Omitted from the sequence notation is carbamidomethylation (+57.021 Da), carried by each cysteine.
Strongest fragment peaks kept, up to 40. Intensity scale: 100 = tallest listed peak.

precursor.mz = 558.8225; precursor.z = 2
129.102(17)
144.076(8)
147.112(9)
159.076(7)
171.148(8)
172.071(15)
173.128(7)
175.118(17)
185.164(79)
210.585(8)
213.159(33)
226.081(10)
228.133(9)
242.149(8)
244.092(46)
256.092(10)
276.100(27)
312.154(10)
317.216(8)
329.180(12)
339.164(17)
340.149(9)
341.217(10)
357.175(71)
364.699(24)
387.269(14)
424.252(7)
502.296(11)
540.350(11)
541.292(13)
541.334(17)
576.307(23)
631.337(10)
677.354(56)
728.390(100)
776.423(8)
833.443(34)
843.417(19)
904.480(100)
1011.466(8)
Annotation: 159.076 -> internal TG, 175.118 -> y1, 185.164 -> a2, 213.159 -> b2, 228.133 -> internal AGV, 242.149 -> internal IAG, 329.180 -> internal AGVT, 341.217 -> b4, 541.334 -> b6, 576.307 -> y6, 677.354 -> y7, 776.423 -> y8, 833.443 -> y9, 904.480 -> y10
Plausible peptides:
1) VIAGVTGSVTGR | firm
Modified residues: none
Formula: C47H85N15O16
Calculated monoisotopic mass: 1115.6299 Da
Precursor error: +0.5 ppm
Share of listed intensity explained: 45%
Bond coverage: 6 of 11
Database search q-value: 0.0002
Neutral mass: 1115.630 Da
Peptide ends: one end was not made by the enzyme
Order taken from the database: V1-I2, G7-G11

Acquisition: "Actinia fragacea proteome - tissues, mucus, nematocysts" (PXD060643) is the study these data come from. The biological source of the sample is Actinia fragacea. The proteins were cleaved with trypsin. Analysis was carried out on Q Exactive HF.